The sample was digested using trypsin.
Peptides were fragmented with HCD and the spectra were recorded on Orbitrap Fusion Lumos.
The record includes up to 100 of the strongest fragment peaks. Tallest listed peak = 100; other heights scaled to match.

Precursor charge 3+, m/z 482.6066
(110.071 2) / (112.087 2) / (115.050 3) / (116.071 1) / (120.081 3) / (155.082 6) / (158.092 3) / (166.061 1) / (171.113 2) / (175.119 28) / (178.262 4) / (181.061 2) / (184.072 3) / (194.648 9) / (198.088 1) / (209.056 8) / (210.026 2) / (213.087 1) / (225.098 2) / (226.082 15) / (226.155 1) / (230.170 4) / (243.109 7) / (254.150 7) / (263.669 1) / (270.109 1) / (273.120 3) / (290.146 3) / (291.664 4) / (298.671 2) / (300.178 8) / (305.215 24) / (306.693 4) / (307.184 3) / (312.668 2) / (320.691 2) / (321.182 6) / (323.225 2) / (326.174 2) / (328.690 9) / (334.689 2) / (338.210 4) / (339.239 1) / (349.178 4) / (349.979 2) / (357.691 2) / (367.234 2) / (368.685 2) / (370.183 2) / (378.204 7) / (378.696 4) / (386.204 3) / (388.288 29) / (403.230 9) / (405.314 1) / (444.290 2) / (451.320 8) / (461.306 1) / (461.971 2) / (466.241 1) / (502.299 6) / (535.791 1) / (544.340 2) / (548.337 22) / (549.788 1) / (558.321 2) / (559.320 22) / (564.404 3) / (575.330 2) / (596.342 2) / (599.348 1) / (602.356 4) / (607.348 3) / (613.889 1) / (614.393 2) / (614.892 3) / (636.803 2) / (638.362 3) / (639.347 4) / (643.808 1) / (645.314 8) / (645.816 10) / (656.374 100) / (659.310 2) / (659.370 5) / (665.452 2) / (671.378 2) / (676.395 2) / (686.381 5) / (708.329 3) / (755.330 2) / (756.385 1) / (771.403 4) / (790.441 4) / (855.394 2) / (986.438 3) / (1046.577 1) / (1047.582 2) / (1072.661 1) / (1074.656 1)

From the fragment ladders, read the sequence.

The precursor at m/z 482.6066 with charge 3+ has a neutral mass of 1444.798 Da.

For the y series, read from the C-terminus and start from water plus a proton (19.018):
y1 175.119: +156.101 = R
y2 290.146: +115.027 = D
y3 403.230: +113.084 = L/I
y4 502.299: +99.069 = V
y5 559.320: +57.021 = G
y6 656.374: +97.054 = P
y7 771.403: +115.029 = D
Last y ion to whole peptide (MH+): 674.40 = a gap of unknown composition

The b ladder begins at 1.007 (a proton) and is read from the N-terminus:
b2 243.109: +242.102 = tentatively N + Q, order unknown
b4 790.441: +547.332 = tentatively D + K(+304.21), order unknown

Across the two ladders, b 243.109 to the complement of y 771.403: 432.30 = K(+304.21)

Combined: [gap 242.102]K(+304.21)DPGVLDR. These steps give only the mass of each gap. Read L as L or I.

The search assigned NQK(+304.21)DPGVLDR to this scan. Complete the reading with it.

242.102 = NQ (calculated 242.102)
Peptide mass: 1444.796 Da (calculated).

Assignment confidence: confident
Fragment ions:
  175.119 y1
  290.146 y2
  403.230 y3
  502.299 y4
  559.320 y5
  656.374 y6
  328.690 y6++
  771.403 y7
  386.204 y7++
  602.356 y8++
  243.109 b2
  338.210 b3++
  790.441 b4
  158.092 y1-NH3
  273.120 y2-NH3
  638.362 y6-H2O
  639.347 y6-NH3
  225.098 b2-H2O
  226.082 b2-NH3
  155.082 internal PG
  213.087 internal DP
  254.150 internal PGV
  270.109 internal DPG
  367.234 internal PGVL
  548.337 internal K(+304.21)D
  676.395 internal QK(+304.21)D
  112.087 immonium R-NH3
  305.215 tag ion